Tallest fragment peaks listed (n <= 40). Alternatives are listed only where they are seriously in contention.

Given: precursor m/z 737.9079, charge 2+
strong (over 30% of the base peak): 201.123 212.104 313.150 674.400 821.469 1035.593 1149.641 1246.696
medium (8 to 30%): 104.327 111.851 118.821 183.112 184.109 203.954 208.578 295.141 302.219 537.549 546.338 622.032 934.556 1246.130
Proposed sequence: EVPNTLFQMLLR[Methyl]
Confidence: 85%
Lower-ranked matches: none in contention
Mods: methylation on R12
Theoretical neutral mass: 1473.8014 Da
Error: -0.1 ppm
Cleavages seen: 8 of 11
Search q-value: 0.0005
Source protein: Pyruvate carboxylase (pyc, Q9KWU4)
Residues: 604-615
Organism: Bacillus subtilis
Precursor neutral mass: 1473.801 Da
Stretches of unproven order: E1-V2, M9-L10, L11-R12
Ion assignments: 184.109 -> internal PN-CO, 201.123 -> a2, 212.104 -> internal PN, 295.141 -> internal PNT-H2O, 302.219 -> y2, 313.150 -> internal PNT, 546.338 -> y4, 674.400 -> y5, 821.469 -> y6, 934.556 -> y7, 1035.593 -> y8, 1149.641 -> y9, 1246.696 -> y10

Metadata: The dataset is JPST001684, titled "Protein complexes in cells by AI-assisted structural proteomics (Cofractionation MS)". The sample derives from Bacillus subtilis subsp. subtilis str. 168. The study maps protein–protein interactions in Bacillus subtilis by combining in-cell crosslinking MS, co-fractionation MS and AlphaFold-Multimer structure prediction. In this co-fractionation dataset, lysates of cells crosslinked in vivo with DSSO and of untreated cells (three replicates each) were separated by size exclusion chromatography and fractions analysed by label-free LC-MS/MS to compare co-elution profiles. Conditions of this sample: strain: 168. The protease used was trypsin. The mass spectrometer was Q Exactive.